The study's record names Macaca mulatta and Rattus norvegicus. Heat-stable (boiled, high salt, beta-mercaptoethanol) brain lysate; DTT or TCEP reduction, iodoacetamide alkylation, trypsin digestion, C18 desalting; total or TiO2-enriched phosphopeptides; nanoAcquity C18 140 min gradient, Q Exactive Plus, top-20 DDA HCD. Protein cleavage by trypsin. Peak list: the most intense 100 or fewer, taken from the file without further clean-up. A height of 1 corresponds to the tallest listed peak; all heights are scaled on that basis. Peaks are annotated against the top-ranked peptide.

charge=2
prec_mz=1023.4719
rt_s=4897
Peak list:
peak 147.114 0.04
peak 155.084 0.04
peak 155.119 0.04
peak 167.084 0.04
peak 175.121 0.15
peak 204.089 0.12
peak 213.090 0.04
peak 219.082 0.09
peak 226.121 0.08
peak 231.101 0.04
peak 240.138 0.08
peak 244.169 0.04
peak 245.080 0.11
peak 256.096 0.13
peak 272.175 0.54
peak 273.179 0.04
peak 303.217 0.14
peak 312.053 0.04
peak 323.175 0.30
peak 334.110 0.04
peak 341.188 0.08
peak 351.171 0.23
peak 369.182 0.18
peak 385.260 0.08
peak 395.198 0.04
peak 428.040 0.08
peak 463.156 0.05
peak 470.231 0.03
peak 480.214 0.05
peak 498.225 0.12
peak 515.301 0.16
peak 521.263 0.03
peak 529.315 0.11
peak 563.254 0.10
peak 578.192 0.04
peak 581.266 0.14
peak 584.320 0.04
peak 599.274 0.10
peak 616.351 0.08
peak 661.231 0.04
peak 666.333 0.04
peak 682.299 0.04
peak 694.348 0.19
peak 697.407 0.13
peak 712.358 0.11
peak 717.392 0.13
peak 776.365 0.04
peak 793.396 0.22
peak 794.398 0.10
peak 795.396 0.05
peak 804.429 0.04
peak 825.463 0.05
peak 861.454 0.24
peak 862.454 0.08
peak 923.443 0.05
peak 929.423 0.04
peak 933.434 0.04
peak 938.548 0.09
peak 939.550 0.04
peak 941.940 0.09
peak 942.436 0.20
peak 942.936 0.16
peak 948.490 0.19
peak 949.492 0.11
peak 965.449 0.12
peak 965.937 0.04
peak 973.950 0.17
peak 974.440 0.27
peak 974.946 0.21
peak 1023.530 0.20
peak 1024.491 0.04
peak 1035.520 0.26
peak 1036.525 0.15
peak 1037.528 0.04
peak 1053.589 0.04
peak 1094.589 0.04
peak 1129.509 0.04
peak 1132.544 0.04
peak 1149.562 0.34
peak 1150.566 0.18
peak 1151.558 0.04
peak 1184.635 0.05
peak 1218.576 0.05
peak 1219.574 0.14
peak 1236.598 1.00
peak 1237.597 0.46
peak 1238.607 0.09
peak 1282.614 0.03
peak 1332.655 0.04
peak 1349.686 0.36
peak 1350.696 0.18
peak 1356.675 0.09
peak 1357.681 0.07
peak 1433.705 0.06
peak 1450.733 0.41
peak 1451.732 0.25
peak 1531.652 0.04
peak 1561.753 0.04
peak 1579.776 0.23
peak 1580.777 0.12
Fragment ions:
y1 175.121
y2 272.175
y2 M+1 273.179
y3-H3PO4 341.188
b4 395.198
b6-H2O 563.254
b6 581.266
b7 694.348
b9 974.440
Interpretation: GHLSEGLVT[+79.9663]KWYRS[+79.9663]PR (prob. 0.60); GHLS[+79.9663]EGLVTKWYRS[+79.9663]PR (prob. 0.20); GHLSEGLVTKWY[+79.9663]RS[+79.9663]PR (prob. 0.10)
Measured neutral mass: 2044.929 Da